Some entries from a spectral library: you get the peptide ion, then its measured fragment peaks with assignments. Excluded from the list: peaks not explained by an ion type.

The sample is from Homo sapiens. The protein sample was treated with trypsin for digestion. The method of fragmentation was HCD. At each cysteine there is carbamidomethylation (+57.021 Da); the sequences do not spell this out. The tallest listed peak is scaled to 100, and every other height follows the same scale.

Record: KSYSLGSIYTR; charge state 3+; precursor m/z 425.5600
x: 136.0756 RelativeIntensity: 75 assignment: Y immonium
x: 158.0924 RelativeIntensity: 16 assignment: y1-NH3
x: 175.1188 RelativeIntensity: 75 assignment: y1
x: 240.1339 RelativeIntensity: 13 assignment: int(SLG-H2O)
x: 258.1434 RelativeIntensity: 19 assignment: int(SLG)
x: 259.1396 RelativeIntensity: 12 assignment: y2-NH3
x: 276.1670 RelativeIntensity: 28 assignment: y2
x: 422.2026 RelativeIntensity: 9 assignment: y3-NH3
x: 439.2292 RelativeIntensity: 100 assignment: y3
x: 448.2179 RelativeIntensity: 19 assignment: b4-H2O
x: 466.2287 RelativeIntensity: 13 assignment: b4
x: 552.3120 RelativeIntensity: 17 assignment: y4
x: 639.3474 RelativeIntensity: 11 assignment: y5
x: 678.3539 RelativeIntensity: 8 assignment: y6-H2O
x: 696.3680 RelativeIntensity: 16 assignment: y6
Certainty: 90%